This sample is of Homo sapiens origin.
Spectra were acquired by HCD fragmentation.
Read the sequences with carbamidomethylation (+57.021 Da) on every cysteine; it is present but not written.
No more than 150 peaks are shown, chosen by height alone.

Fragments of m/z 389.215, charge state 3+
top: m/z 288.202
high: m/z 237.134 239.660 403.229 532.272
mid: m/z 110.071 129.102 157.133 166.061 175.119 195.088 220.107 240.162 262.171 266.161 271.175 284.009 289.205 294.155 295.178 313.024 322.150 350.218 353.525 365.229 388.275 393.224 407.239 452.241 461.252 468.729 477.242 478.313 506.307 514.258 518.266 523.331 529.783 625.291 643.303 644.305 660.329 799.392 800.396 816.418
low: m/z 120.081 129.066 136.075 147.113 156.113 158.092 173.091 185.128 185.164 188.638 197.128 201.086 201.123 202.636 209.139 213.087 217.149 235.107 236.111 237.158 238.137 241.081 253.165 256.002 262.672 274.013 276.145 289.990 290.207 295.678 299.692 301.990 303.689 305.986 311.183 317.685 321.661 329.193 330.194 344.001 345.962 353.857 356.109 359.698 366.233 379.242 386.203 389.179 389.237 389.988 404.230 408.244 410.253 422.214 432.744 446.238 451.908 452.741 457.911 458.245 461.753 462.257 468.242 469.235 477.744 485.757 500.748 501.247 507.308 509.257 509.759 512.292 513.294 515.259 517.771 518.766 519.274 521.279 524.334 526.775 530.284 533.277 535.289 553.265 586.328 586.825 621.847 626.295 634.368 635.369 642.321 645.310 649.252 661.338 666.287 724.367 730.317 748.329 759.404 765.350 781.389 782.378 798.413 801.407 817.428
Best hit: IVHGVQEDLR
Confidence: near certain
Alternative assignments: none
Molecular formula: C50H84N16O16
Monoisotopic mass: 1164.6251 Da
Explained intensity: 58%
Cleavages seen: 9 of 9
Source protein: Exosome complex component RRP42 (EXOSC7, Q15024)
Organism: Homo sapiens
Order not shown by the fragments: none
Interpreted peaks:
mz,ion
288.202,y2
532.272,y4
403.229,y3
237.134,int. VH
175.119,y1
643.303,y5-NH3
799.392,y7-NH3
407.239,b4
506.307,b5
110.071,imm. H
294.155,int. VHG
816.418,y7
518.266,y9-NH3++
289.205,y2 13C
468.729,y8-NH3++
195.088,int. HG
477.242,y8++
660.329,y5
478.313,a5
350.218,b3
514.258,y4-H2O
644.305,y5-NH3 13C
393.224,int. VHGV
271.175,y2-NH3
800.396,y7-NH3 13C
185.164,a2
634.368,b6
321.661,y5-H2O++
533.277,y4 13C
158.092,y1-NH3
209.139,int. VH-CO
507.308,b5 13C
408.244,b4 13C
817.428,y7 13C
422.214,int. HGVQ
526.775,y9++
477.744,y8++ 13C
469.235,y8-NH3++ 13C
518.766,y9-NH3++ 13C
404.230,y3 13C
238.137,int. VH 13C
386.203,y3-NH3
661.338,y5 13C
798.413,y7-H2O
468.242,y8-H2O++
379.242,a4
759.404,y6
515.259,y4-H2O 13C
645.310,y5-NH3 13C2
317.685,b6++
635.369,b6 13C
517.771,y9-H2O++
290.207,y2 13C2
642.321,y5-H2O